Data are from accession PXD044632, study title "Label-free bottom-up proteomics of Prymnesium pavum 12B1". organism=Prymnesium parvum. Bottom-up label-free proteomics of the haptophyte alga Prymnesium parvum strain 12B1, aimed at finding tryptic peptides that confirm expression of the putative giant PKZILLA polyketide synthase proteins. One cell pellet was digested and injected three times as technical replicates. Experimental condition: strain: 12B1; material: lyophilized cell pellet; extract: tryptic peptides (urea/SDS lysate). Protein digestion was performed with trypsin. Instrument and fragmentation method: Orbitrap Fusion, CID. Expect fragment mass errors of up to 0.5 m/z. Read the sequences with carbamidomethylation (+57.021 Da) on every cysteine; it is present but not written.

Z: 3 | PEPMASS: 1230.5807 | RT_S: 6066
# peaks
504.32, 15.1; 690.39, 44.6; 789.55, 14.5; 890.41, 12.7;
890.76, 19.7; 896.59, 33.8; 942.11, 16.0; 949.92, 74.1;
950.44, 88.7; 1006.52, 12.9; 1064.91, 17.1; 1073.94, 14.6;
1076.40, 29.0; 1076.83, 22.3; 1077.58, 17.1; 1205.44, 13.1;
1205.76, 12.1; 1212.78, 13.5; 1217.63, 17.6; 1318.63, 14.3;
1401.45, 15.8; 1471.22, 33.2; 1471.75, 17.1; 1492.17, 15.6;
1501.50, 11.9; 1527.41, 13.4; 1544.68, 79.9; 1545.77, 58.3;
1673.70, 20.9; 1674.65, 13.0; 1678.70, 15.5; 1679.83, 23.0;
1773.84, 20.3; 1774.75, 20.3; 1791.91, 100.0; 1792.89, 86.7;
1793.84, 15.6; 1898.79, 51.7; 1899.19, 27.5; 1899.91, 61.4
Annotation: 504.32 is y4, 690.39 is y6, 789.55 is y7, 890.41 is y8, 1076.40 is y10, 1205.44 is y11, 1318.63 is y12, 1544.68 is y14, 1673.70 is y15, 1898.79 is y17, 950.44 is y17^2, 1006.52 is y18^2, 1471.22 is y27^2, 1678.70 is b16, 1791.91 is b17, 896.59 is b17^2, 1073.94 is b20^2, 1773.84 is b17-H2O, 1064.91 is b20-H2O^2 or b20-NH3^2, 1492.17 is b28-H2O^2 or b28-NH3^2, 1545.77 is y14+i, 1674.65 is y15+i, 1774.75 is b17-H2O+i, 1792.89 is b17+i
Putative peptide: EFDGTAEPRPGTSIGYLPQEPELEGETVGESLER, probability 0.90
Monoisotopic mass: 3688.7380 Da; Mass error: -4.8 ppm; Cleavages seen: 12 of 33; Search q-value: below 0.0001; From protein: ABC transporter domain-containing protein (AB1Y20_018823, A0AB34JPB3); Residues: 141-174; Protein's organism: Prymnesium parvum; Measured neutral mass: 3688.720 Da; Residues the ladder does not order: E1-E7, P8-Y16, P18-Q19, P21-E22, G25-E26, G29-E30, S31-R34